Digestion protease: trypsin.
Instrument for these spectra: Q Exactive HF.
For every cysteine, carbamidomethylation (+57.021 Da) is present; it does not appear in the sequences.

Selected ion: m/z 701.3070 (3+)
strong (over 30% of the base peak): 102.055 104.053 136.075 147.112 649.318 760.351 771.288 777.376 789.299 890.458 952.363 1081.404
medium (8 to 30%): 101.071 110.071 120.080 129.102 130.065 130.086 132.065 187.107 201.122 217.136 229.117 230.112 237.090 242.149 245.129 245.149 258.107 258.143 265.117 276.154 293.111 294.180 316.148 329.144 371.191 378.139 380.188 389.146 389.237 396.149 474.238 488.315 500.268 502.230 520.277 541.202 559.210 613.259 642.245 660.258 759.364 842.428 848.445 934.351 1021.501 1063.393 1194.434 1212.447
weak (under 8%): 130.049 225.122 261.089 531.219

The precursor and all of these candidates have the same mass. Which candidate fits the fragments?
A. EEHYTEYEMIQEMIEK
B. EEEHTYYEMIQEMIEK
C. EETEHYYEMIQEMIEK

A - EEHYTEYEMIQEMIEK. The counts of b and y ions that match are 16 for A, 13 for B and 13 for C.

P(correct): 0.99
Fragment ions: {"101.07": "Q immonium", "102.06": "a1", "104.05": "M immonium", "110.07": "H immonium", "129.10": "y1-H2O", "130.09": "y1-NH3", "136.08": "Y immonium", "147.11": "y1", "217.14": "internal-MI-CO", "230.11": "internal-QE-CO", "242.15": "internal-IQ", "245.13": "internal-MI", "258.11": "internal-QE", "258.14": "y2-H2O", "261.09": "internal-EM", "265.12": "internal-YT", "276.15": "y2", "293.11": "internal-EY", "371.19": "internal-IQE", "378.14": "b3-H2O", "380.19": "y6-H2O++", "389.15": "internal-QEM", "389.24": "y3", "396.15": "b3", "502.23": "internal-EMIQ", "520.28": "y4", "531.22": "a4", "541.20": "b8++", "559.21": "b4", "642.25": "b5-H2O", "649.32": "y5", "660.26": "b5", "759.36": "y6-H2O", "760.35": "y6-NH3", "771.29": "b6-H2O", "777.38": "y6", "789.30": "b6", "890.46": "y7", "934.35": "b7-H2O", "952.36": "b7", "1021.50": "y8", "1063.39": "b8-H2O", "1081.40": "b8", "1194.43": "b9-H2O", "1212.45": "b9"}